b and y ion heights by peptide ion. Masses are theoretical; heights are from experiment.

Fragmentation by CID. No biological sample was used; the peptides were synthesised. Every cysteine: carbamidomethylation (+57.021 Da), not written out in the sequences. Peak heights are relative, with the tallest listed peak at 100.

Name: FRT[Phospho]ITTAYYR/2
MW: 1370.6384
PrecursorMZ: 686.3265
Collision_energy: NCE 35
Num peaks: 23
304.177 16 b2
337.169 1 y5^2+
338.182 20 y2
387.693 2 y6^2+
400.689 2 b6^2+
436.207 2 b7^2+
444.235 2 y7^2+
485.191 4 b3
501.246 39 y3
534.742 4 y8^2+
572.283 34 y4
598.275 7 b4
599.271 3 b9^2+
612.792 6 y9^2+
673.330 100 y5
699.323 2 b5
774.378 6 y6
800.370 3 b6
871.407 13 b7
887.462 2 y7
1034.471 14 b8
1068.476 15 y8
1197.534 8 b9

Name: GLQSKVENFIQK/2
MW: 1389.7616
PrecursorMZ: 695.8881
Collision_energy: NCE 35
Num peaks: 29
275.171 13 y2
299.171 10 b3
371.708 3 b7^2+
386.203 16 b4
388.255 12 y3
389.708 2 y6^2+
428.730 2 b8^2+
439.243 1 y7^2+
502.264 6 b9^2+
503.290 6 y8^2+
514.298 10 b5
535.324 18 y4
546.806 15 y9^2+
558.806 2 b10^2+
610.835 21 y10^2+
613.367 24 b6
622.835 9 b11^2+
649.367 31 y5
667.377 21 y11^2+
742.409 23 b7
778.409 49 y6
856.452 10 b8
877.478 100 y7
1003.521 18 b9
1005.573 21 y8
1092.605 43 y9
1116.605 36 b10
1220.663 2 y10
1244.663 17 b11

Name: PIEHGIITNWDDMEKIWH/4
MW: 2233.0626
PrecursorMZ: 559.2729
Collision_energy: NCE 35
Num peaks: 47
211.144 2 b2
239.126 5 b4^2+
267.637 5 b5^2+
292.171 1 y4^2+
324.179 21 b6^2+
340.187 2 b3
342.156 5 y2
380.721 10 b7^2+
420.522 1 y9^3+
422.213 19 y6^2+
431.245 6 b8^2+
455.240 5 y3
458.536 4 y10^3+
477.246 6 b4
479.726 26 y7^2+
492.219 4 y11^3+
529.914 15 y12^3+
534.267 15 b5
537.240 12 y8^2+
567.608 2 y13^3+
581.306 4 b10^2+
583.335 6 y4
586.615 1 y14^3+
630.279 21 y9^2+
632.302 5 y15^3+
638.820 3 b11^2+
647.351 33 b6
675.316 10 y16^3+
687.301 25 y10^2+
693.672 5 b17^3+
696.333 10 b12^2+
712.378 5 y5
737.825 100 y11^2+
760.435 13 b7
761.853 7 b13^2+
794.367 65 y12^2+
826.375 2 b14^2+
843.418 5 y6
850.909 3 y13^2+
861.483 2 b8
879.419 7 y14^2+
890.422 4 b15^2+
946.964 8 b16^2+
947.949 3 y15^2+
958.445 4 y7
975.526 3 b9
1073.472 3 y8

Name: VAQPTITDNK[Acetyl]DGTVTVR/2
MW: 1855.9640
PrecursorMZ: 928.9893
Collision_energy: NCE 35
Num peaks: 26
299.171 2 b3
375.235 11 y3
474.303 5 y4
497.272 1 b5
575.351 3 y5
610.356 10 b6
632.373 12 y6
680.857 1 y12^2+
711.404 3 b7
747.400 10 y7
779.907 100 y14^2+
826.430 5 b8
843.936 22 y15^2+
879.455 2 y16^2+
917.505 4 y8
1031.548 11 y9
1110.579 4 b10
1146.575 14 y10
1225.606 6 b11
1247.623 47 y11
1360.707 6 y12
1383.675 3 b13
1461.754 2 y13
1482.743 7 b14
1558.807 28 y14
1682.859 4 b16

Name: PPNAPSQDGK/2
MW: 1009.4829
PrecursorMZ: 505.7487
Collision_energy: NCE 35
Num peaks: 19
195.113 3 b2
204.134 43 y2
309.156 9 b3
316.156 3 y6^2+
319.161 4 y3
351.674 8 y7^2+
380.193 13 b4
408.696 2 y8^2+
457.222 71 y9^2+
477.246 11 b5
534.252 2 y5
564.278 3 b6
631.305 39 y6
692.336 7 b7
702.342 16 y7
807.363 100 b8
816.385 14 y8
864.385 4 b9
913.437 13 y9